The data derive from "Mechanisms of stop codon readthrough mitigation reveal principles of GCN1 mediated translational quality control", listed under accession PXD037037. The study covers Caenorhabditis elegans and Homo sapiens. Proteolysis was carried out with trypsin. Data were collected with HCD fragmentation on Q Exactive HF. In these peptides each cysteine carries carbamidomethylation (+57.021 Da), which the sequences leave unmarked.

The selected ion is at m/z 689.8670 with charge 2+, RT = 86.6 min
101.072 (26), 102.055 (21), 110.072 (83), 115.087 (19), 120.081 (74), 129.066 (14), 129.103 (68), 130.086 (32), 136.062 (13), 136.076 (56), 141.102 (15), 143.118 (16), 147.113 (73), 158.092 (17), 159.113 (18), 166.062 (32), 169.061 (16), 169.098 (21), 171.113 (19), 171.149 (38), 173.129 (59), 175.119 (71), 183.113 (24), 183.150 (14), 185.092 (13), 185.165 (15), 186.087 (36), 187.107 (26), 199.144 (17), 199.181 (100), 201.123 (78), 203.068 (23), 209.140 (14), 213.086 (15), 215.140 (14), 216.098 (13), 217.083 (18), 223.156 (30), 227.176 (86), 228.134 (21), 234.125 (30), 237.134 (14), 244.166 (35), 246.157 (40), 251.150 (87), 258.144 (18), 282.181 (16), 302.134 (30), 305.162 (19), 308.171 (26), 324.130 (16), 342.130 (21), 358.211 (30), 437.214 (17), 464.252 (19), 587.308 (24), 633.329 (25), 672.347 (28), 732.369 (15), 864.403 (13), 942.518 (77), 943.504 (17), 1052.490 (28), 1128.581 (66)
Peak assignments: 175.119 is y1+ +R, 732.369 is y6+, 942.518 is y8+ +PI, 1128.581 is y10+ +GE, 633.329 is y11++ +H, 251.150 is b2+ +LH, 308.171 is b3+ +G, 437.214 is b4+ +E, 158.092 is y1-NH3+, 223.156 is a2+, 324.130 is internal HGE, 102.055 is E immonium, 110.072 is H immonium
Peptide candidates:
1) LHGEPIGLWNSR | secure
Elemental formula: C62H95N19O17 | Precursor mass error: +3.0 ppm | Intensity explained: 27% | Residues whose order the peaks leave open: P5-I6, G7-S11